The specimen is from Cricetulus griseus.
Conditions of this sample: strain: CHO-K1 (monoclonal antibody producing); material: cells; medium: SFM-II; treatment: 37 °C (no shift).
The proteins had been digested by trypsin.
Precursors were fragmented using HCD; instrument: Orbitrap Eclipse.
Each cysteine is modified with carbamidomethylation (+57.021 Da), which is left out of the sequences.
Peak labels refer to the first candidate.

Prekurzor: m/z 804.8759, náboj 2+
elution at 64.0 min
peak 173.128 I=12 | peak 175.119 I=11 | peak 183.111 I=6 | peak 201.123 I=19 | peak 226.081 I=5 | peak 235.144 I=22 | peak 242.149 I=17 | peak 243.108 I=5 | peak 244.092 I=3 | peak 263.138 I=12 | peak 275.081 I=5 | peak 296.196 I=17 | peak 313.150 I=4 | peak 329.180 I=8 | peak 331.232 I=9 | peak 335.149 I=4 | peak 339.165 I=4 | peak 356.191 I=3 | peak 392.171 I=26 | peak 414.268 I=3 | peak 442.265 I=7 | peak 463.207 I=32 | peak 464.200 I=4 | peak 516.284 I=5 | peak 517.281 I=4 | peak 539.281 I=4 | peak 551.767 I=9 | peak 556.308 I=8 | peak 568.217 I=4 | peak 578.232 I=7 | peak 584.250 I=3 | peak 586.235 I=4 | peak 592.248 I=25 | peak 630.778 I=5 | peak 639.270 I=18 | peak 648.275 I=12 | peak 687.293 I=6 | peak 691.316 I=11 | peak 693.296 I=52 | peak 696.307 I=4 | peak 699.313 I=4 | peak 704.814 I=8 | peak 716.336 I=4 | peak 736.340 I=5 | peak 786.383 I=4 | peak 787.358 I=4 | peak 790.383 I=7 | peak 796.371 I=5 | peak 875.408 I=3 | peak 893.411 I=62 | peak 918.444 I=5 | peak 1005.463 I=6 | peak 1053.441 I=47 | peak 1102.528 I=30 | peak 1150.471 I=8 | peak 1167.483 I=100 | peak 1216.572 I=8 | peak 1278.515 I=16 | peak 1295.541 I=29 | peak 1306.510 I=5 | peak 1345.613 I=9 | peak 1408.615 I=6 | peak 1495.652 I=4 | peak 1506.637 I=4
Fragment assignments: 175.119 = y1, 335.149 = y2, 392.171 = y3, 463.207 = y4, 592.248 = y5, 693.296 = y6, 893.411 = y8, 1053.441 = y9, 1167.483 = y10, 584.250 = y10++, 1295.541 = y11, 648.275 = y11++, 1408.615 = y12, 704.814 = y12++, 1495.652 = y13, 201.123 = b2, 442.265 = b4, 556.308 = b5, 716.336 = b6, 875.408 = y8-H2O, 1278.515 = y11-NH3, 639.270 = y11-H2O++, 696.307 = y12-NH3++, 183.111 = b2-H2O, 296.196 = b3-H2O, 539.281 = b5-NH3, 699.313 = b6-NH3, 173.128 = a2, 414.268 = a4, 242.149 = int. LQ, 243.108 = int. QN, 275.081 = int. NC, 329.180 = int. SLQ, 356.191 = int. LQN
Top candidate: LSLQNCSLTEAGCR - 99%
Elemental formula: C63H109N21O24S2
Monoisotopic mass: 1607.7396 Da
Precursor mass error: -1.4 ppm
Bonds covered: 12 of 13
From protein: Ribonuclease inhibitor (Rnh1, A0A061IDQ0)
Neutral mass: 1607.737 Da